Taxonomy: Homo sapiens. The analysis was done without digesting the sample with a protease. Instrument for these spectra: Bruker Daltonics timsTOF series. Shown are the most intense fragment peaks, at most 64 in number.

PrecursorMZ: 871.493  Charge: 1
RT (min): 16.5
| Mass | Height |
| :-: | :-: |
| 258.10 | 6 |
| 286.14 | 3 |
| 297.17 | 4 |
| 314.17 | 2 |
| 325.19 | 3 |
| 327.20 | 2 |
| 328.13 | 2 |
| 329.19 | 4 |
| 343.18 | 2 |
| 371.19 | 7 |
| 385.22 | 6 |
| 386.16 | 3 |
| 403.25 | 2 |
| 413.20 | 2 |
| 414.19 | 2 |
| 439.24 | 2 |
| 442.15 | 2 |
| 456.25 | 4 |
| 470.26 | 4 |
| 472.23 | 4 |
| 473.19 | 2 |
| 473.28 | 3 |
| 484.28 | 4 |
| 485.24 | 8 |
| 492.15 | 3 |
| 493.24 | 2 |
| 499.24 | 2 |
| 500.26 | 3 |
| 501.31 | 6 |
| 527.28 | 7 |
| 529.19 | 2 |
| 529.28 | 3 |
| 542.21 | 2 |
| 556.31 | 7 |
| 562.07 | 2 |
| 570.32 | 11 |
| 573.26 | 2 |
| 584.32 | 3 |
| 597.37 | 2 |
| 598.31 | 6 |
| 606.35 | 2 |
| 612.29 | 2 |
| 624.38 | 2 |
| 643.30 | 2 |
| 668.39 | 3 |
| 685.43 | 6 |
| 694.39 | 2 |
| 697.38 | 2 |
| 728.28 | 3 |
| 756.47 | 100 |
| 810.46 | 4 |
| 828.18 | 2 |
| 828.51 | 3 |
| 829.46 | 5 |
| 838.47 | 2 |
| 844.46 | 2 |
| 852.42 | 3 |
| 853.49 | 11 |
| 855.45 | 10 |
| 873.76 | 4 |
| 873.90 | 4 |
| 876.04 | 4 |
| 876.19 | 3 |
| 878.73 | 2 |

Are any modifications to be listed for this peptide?
No, there is none to report.

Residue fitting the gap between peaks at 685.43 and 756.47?
Gap of 71.04 observed, consistent with residue mass 71.04 for alanine (A).

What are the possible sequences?
DAAIVGAVR (good) / DAAIRVLN (speculative)
More than one peptide fits the precursor and some of the fragments.

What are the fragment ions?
{"y(5)+": 501.31, "y(7)+": 685.43, "y(8)+": 756.47, "b(3)+": 258.10, "b(4)+": 371.19, "b(5)+": 470.26, "b(6)+": 527.28, "b(7)+": 598.31, "b(8)+": 697.38, "y(4)-NH3+": 385.22, "y(5)-NH3+": 484.28, "y(6)-NH3+": 597.37, "y(7)-NH3+": 668.39, "a(7)+": 570.32, "p-H2O+": 853.49, "internal VGAV": 327.20}

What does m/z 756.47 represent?
The ion y(8)+ gives the peak at m/z 756.47; it corresponds to the last 8 residues (AAIVGAVR), charge 1+.

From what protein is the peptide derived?
Solute carrier family 2, facilitated glucose transporter member 6 (SLC2A6, Q9UGQ3), residues 314 to 322.